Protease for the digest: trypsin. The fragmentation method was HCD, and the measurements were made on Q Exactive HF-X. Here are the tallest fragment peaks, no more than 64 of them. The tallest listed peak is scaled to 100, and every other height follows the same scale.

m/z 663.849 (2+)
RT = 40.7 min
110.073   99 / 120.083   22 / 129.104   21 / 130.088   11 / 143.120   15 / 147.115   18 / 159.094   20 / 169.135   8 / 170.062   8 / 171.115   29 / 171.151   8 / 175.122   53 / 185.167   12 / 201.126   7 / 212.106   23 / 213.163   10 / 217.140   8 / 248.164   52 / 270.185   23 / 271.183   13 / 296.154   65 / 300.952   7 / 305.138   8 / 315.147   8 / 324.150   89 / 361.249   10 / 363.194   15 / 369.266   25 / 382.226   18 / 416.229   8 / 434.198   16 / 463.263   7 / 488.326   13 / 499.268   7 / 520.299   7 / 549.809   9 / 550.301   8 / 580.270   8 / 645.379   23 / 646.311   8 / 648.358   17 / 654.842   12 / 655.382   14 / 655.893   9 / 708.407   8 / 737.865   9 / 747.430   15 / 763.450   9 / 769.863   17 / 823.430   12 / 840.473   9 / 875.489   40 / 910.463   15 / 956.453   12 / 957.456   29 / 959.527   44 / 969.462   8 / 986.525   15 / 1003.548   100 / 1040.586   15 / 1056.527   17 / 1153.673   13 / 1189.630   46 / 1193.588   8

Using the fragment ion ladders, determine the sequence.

The precursor m/z of 663.849 at charge 2+ translates to a neutral mass of 1325.683 Da.

Beginning at water plus a proton (19.018), read the y ions from the C-terminus:
y1 175.122: +156.104 = R
y(n) 520.299: +345.177 = a gap (residues unknown)
y(n) 648.358: +128.059 = Q
y(n) 747.430: +99.072 = V
y(n) 875.489: +128.059 = Q
y(n) 1003.548: +128.059 = Q
y(n) 1189.630: +186.082 = W
Difference between MH+ and the last y ion: 137.06 = H

The b ladder begins at 1.007 (a proton) and is read from the N-terminus:
b2 324.150: +323.143 = a gap, perhaps H + W
b4 580.270: +256.120 = maybe Q + Q

Reading, N- to C-terminus: HWQQVQ[gap 345.177]R (unresolved stretches are given as masses).

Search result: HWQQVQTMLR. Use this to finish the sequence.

TML accounts for the 345.177 gap (calc. 345.172).
Peptide mass: 1325.666 Da (calculated).

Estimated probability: 0.99
Peak labels: y8 (1003.548), immonium H (110.073), b2 (324.150), a2 (296.154), y1 (175.122), y9 (1189.630), y7 (875.489), immonium W (159.094), y5 (648.358), b3-H2O (434.198), y8-NH3 (986.525), y6 (747.430), y2-NH3 (271.183), precursor-H2O 2+ (654.842), b4 (580.270), int. WQ (315.147), y4 (520.299)